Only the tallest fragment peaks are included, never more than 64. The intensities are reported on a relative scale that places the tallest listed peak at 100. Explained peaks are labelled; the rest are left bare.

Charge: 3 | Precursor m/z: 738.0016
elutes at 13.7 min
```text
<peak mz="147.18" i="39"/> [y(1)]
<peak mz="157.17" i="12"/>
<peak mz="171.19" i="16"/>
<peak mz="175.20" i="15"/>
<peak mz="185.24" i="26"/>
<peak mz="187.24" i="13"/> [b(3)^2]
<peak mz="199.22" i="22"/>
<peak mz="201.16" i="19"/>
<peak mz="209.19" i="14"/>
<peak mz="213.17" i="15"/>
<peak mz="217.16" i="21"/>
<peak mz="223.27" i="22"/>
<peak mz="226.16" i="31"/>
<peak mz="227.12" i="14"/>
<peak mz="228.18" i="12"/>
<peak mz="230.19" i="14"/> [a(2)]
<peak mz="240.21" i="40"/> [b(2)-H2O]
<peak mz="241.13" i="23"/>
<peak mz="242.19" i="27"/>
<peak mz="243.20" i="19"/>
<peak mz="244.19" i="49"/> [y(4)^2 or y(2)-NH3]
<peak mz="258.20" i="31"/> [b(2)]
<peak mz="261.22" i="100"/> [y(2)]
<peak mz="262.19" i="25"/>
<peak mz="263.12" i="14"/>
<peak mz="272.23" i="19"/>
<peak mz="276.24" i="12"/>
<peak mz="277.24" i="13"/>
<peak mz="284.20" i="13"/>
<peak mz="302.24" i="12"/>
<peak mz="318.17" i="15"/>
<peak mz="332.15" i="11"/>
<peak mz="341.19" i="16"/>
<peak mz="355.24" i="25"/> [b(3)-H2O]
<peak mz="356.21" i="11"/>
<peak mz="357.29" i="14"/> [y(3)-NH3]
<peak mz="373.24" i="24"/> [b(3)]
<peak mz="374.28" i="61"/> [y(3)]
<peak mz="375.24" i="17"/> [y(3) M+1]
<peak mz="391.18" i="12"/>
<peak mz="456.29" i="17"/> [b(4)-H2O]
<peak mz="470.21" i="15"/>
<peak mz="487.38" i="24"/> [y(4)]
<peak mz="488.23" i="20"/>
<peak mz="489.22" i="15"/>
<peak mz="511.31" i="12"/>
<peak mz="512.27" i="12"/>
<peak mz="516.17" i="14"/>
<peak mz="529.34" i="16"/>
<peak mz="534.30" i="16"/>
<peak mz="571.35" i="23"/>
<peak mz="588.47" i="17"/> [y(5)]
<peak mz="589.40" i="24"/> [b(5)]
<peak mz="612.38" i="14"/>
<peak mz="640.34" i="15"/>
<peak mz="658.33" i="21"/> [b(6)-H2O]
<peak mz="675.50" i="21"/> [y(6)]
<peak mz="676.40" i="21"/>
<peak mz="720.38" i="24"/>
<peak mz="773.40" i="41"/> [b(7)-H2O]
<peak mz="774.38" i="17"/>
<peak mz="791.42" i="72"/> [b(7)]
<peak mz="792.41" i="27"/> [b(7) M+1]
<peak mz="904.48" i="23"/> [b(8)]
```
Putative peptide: EKDTDSDIQENDM[Oxidation]STIINK
Certainty: 0.99
PTMs: oxidation on M13; Molecular formula: C88H146N24O40S; Monoisotopic mass: 2210.9849 Da; Precursor mass error: -0.9 ppm; Explained intensity: 50%; Backbone bonds with an ion: 11 of 18

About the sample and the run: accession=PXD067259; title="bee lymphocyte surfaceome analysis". The sample originates from Apis mellifera. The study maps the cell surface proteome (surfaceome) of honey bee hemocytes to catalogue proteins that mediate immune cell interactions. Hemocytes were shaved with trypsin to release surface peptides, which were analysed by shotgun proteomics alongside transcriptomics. Recorded for this sample: material: hemocytes; extract: cell-surface tryptic shaving peptides. enzyme=trypsin. Measured on Orbitrap Exploris 240 (HCD). Fragment masses are of low resolution, good to about 0.5 m/z.